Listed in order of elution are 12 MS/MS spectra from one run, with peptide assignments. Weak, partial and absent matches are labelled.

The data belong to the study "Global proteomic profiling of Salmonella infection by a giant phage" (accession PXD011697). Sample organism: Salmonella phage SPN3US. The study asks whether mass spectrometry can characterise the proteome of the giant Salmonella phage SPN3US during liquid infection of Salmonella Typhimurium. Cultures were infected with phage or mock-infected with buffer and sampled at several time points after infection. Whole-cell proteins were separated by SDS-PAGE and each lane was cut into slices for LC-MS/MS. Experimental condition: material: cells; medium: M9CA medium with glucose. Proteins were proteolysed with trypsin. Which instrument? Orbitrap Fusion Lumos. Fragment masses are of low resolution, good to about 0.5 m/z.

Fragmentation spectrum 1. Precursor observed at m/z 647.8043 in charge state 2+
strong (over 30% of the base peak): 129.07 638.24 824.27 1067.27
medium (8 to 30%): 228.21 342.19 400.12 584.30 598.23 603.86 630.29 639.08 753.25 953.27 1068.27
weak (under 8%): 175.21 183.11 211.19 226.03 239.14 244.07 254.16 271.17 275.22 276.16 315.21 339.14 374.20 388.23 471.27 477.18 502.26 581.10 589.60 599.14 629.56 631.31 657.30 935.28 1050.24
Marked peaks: y1 (175.21) | b2-NH3 (211.19) | b2 (228.21) | b3 (342.19) | b4 (471.27) | y4 (581.10) | y10++ (598.23) | y5 (638.24) | b6 (657.30) | y6 (753.25) | y7 (824.27) | y8-H2O (935.28) | y8 (953.27) | y9-NH3 (1050.24) | y9 (1067.27) | y9 isotope (1068.27)
Putative peptide: VKNEADGSW(diox)TR
Match confidence: fairly confident
Backbone bonds with an ion: 8 of 10
Measured neutral mass: 1293.594 Da

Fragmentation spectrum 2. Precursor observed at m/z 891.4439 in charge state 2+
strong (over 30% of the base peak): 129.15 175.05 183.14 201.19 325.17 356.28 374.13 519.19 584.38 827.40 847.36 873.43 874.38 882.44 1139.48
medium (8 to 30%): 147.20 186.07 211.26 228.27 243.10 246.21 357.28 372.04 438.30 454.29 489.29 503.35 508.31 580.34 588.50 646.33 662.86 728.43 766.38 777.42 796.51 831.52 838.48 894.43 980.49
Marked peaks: y1-H2O (129.15) | y1 (147.20) | a2 (201.19) | y2 (246.21) | b3-H2O (325.17) | y3-H2O (356.28) | y3 (374.13) | y4 (489.29) | y5 (588.50) | y11++ (662.86) | y13++ (777.42) | y14++ (827.40) | precursor-H2O++ (882.44) | y9 (1139.48)
Putative peptide: EVNDGKPHW(diox)VVDQVK
Match confidence: doubtful
Measured neutral mass: 1780.873 Da

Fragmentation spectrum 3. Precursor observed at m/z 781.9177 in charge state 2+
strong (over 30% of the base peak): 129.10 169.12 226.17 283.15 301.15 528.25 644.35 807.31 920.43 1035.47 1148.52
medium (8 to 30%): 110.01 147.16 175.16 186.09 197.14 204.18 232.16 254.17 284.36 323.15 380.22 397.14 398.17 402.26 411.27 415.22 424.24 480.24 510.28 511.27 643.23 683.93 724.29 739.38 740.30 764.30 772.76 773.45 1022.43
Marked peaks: y1 (175.16) | y2 (232.16) | b4-H2O (397.14) | b4-NH3 (398.17) | y4 (402.26) | b4 (415.22) | b5-H2O (510.28) | b5-NH3 (511.27) | b5 (528.25) | b6 (643.23) | y6 (644.35) | y13++ (724.29) | b7-NH3 (739.38) | precursor-H2O++ (772.76) | y7 (807.31) | y8 (920.43) | y9 (1035.47) | y10 (1148.52)
Putative peptide: DGNKLDLYGK(cam)AVGR
Match confidence: leaning
Measured neutral mass: 1561.821 Da

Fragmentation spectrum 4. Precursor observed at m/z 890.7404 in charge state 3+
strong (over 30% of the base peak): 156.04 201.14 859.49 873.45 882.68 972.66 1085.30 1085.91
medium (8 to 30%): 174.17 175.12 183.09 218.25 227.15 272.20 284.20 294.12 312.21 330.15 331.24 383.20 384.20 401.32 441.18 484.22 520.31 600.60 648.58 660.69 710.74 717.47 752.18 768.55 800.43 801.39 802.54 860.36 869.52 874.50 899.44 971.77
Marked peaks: y1 (175.12) | a1 (201.14) | b2-H2O (312.21) | b2 (330.15) | y3 (383.20) | b3 (401.32) | b4-H2O (484.22) | y10++ (600.60) | y17+++ (648.58) | y13++ (752.18) | y7 (800.43) | y8 (899.44) | y17++ (971.77) | y19++ (1085.30)
Putative peptide: (ac)-WTATPEPVEDTSDYHVTTSQHAR
Match confidence: fairly confident
Backbone bonds with an ion: 10 of 22
Measured neutral mass: 2669.199 Da

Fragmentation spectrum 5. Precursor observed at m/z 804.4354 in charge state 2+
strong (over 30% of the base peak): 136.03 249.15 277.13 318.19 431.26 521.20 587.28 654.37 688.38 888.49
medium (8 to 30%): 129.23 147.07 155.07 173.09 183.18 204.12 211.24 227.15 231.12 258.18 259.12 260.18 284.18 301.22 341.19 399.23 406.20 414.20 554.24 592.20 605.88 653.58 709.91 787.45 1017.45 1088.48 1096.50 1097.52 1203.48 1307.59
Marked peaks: y1 (147.07) | b2-H2O (155.07) | b2 (173.09) | b3-H2O (284.18) | y3-H2O (341.19) | b4 (399.23) | y6 (654.37) | y10 (1096.50)
Putative peptide: ATEPLN(deam)DIVHASVLK
Match confidence: fairly confident
Backbone bonds with an ion: 5 of 14
Measured neutral mass: 1606.856 Da

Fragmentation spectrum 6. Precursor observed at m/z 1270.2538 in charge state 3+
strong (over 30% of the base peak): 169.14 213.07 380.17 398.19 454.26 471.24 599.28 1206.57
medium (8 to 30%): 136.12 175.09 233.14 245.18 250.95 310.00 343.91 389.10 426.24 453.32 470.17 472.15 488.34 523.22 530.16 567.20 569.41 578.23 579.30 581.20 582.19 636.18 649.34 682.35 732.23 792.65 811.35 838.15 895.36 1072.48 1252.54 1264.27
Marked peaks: nothing assigned
Putative peptide: unknown
Measured neutral mass: 3807.740 Da

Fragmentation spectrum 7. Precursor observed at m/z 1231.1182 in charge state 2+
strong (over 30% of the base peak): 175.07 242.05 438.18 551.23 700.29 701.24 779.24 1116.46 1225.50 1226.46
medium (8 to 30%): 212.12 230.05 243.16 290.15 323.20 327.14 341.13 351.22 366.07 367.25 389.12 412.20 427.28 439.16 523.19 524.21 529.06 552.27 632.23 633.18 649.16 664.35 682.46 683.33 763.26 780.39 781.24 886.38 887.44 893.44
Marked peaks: y1 (175.07) | b2-H2O (212.12) | b2 (230.05) | y2 (290.15) | b3 (327.14) | y3 (389.12) | a5 (524.21) | b6-H2O (649.16) | y6-H2O (682.46) | y6-NH3 (683.33) | y6 (700.29) | y6 isotope (701.24) | b7-NH3 (763.26) | y8 (886.38) | y8 isotope (887.44) | b8 (893.44) | y20++ (1116.46) | y11 (1225.50) | y11 isotope (1226.46)
Putative peptide: DNPPQDLIDLN(deam)PNQSVPTLVDR
Match confidence: tentative
Other possibilities: DNPPQDLIDLNPN(deam)QSVPTLVDR [doubtful]; DNPPQDLIDLNPNQ(deam)SVPTLVDR [doubtful]; DNPPQDLIDLNPNQSVPTLVDR isolated at M+1 [doubtful]
Measured neutral mass: 2460.222 Da

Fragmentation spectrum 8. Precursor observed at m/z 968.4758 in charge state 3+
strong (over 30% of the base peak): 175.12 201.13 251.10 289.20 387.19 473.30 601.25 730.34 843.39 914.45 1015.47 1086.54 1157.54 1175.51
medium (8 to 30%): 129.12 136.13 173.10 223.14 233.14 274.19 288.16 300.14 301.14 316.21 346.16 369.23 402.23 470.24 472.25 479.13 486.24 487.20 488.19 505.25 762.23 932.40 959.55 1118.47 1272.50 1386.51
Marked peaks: nothing assigned
Putative peptide: not identified
Measured neutral mass: 2902.406 Da

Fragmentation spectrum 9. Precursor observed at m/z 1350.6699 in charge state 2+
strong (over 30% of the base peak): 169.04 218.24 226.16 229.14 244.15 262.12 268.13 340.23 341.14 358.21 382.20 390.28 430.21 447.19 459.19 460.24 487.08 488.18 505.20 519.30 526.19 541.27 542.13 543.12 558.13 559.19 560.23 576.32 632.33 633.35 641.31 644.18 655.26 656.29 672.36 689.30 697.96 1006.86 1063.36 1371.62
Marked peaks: y2 (218.24) | b2-H2O (226.16) | b2 (244.15) | b3-H2O (340.23) | b3 (358.21) | y4 (390.28) | b4 (505.20) | y5 (519.30) | b5-NH3 (559.19) | b5 (576.32) | y6 (632.33) | b6-NH3 (672.36) | b6 (689.30) | y21++ (1063.36) | y14 (1371.62)
Putative peptide: ENNFALPAVNC(cam)VGTDS(-h2o)INAVLETAAK
Match confidence: doubtful
Other possibilities: ENNFALPAVNC(cam)VGTD(-h2o)SINAVLETAAK [doubtful]; ENNFALPAVNC(cam)VGT(-h2o)DSINAVLETAAK [doubtful]
Measured neutral mass: 2699.325 Da

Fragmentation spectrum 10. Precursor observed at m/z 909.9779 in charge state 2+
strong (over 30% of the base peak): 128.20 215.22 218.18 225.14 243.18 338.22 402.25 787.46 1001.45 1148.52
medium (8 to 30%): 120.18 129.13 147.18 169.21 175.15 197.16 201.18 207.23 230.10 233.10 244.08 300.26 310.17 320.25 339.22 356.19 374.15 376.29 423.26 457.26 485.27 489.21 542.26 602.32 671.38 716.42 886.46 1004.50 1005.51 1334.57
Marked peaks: imm. F (120.18) | a1 (128.20) | y1 (147.18) | y2-NH3 (201.18) | a2 (215.22) | y2 (218.18) | b2-H2O (225.14) | b2 (243.18) | b3-H2O (338.22) | b3 (356.19) | y4 (402.25) | a4 (457.26) | b4 (485.27) | b5 (542.26) | y6 (602.32) | b6 (671.38) | y7 (716.42) | y8 (787.46) | y9 (886.46) | y10 (1001.45) | a9 (1004.50) | y11 (1148.52) | y13 (1334.57)
Putative peptide: (ac)-LSIEGEFDVANSIAIAK
Match confidence: fairly confident
Backbone bonds with an ion: 13 of 16
Measured neutral mass: 1817.941 Da

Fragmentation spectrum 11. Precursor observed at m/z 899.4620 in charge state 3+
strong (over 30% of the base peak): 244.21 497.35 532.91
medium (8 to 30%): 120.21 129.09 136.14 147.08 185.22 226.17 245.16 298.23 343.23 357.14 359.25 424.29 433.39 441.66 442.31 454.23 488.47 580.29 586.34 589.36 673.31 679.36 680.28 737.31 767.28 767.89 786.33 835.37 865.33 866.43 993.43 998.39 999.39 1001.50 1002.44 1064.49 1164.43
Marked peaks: imm. F (120.21) | y1-H2O (129.09) | imm. Y (136.14) | y1 (147.08) | y3-NH3 (357.14) | y7++ or b4 (433.39) | y9++ (532.91) | b5 (580.29) | y7 (865.33) | y9 (1064.49)
Putative peptide: FPTSFLDDNPLTRQKAAYEQQVK
Match confidence: leaning
Measured neutral mass: 2695.364 Da

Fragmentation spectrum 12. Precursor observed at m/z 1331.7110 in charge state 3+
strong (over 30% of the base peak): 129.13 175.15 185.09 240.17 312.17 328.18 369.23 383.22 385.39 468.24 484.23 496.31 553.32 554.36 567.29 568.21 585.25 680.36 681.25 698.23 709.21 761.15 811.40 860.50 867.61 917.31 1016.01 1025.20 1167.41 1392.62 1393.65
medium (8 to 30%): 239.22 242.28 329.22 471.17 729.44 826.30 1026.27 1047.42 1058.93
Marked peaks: y1 (175.15) | y3++ (185.09) | y2 (312.17) | y3 (369.23) | y5 (553.32) | y5 isotope (554.36) | b8-H2O (680.36) | b8 (698.23) | y14++ (761.15) | y16++ (860.50) | b12-NH3 (1047.42) | y13 (1392.62) | y13 isotope (1393.65)
Putative peptide: QEAALGAGAAHSEALNFIVNT(-h2o)ILAQKPELSAQLTAIGHR
Match confidence: doubtful
Other possibilities: QEAALGAGAAHSE(-h2o)ALNFIVNTILAQKPELSAQLTAIGHR [doubtful]; QEAALGAGAAHS(-h2o)EALNFIVNTILAQKPELSAQLTAIGHR [doubtful]
Measured neutral mass: 3992.111 Da